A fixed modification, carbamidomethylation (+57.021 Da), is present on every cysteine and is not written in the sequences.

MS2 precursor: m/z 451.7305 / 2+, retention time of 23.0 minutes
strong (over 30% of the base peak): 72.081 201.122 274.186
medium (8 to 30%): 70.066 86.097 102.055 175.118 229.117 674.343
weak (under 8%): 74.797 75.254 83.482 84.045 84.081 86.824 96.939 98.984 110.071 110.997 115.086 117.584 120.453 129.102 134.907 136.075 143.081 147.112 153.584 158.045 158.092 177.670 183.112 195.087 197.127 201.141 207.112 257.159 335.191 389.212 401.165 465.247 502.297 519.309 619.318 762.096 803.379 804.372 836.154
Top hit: VEGDLDVR
Match confidence: secure
Mods: none
Intensity explained: 77%
Bond coverage: 6 of 7
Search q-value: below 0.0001
Protein: Putative NiFe hydrogenase large subunit (NITMOv2_1640, A0A088NAA0)
Organism: Nitrospira moscoviensis
Measured neutral mass: 901.446 Da
Residues the ladder does not order: G3-D4
Fragment matches:
  72.081 immonium V
  84.045 immonium E-18
  86.097 immonium L/I
  102.055 immonium E
  158.092 y1-17
  175.118 y1
  201.122 a2
  229.117 b2
  257.159 y2-17
  274.186 y2
  389.212 y3
  401.165 b4
  502.297 y4
  674.343 y6
  803.379 y7

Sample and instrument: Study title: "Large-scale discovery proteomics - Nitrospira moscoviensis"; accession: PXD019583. Species of origin: Nitrospira moscoviensis. Digestion: trypsin. The mass spectrometer was Q Exactive.